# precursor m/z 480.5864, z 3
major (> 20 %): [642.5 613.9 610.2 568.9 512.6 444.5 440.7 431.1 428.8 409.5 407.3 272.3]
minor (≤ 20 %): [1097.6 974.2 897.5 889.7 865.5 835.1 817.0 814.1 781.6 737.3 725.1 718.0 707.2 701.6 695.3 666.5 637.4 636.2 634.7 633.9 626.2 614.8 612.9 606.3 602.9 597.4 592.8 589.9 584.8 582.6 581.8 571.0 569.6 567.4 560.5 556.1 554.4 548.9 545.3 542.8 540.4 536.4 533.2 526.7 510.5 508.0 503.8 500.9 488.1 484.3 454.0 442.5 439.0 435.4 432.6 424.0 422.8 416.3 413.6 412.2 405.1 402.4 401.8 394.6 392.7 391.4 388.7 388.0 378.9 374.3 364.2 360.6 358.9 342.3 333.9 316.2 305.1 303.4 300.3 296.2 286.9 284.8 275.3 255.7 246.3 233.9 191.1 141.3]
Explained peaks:
- y2, 272.3
- y3, 409.5
- y4, 510.5
- y6, 781.6
- y8 2+, 512.6
- y8 3+, 342.3
- y9 2+, 568.9
- y10 2+, 642.5
- b7 2+, 416.3
- y6 2+ or y3-H2O, 391.4
Putative IDs:
- GVM(+15.99)INKD(+57.02)VTHPR (confidence 35%)
- GVM(+15.99)INKDVTH(+57.02)PR (confidence 20%)
- (+57.02)-GVM(+15.99)INKDVTHPR (confidence 15%)
- GVM(+15.99)INK(+57.02)DVTHPR (confidence 10%)
- other (confidence 20%)
The site of the modification is ambiguous.
Observed mass: 1438.737 Da

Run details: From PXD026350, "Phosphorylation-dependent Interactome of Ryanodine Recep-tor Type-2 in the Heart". The material is from Mus musculus. Peptides were generated by digestion with trypsin. The fragmentation method was CID, and the measurements were made on LTQ Orbitrap Discovery. Fragment masses are of low resolution, good to about 0.5 m/z.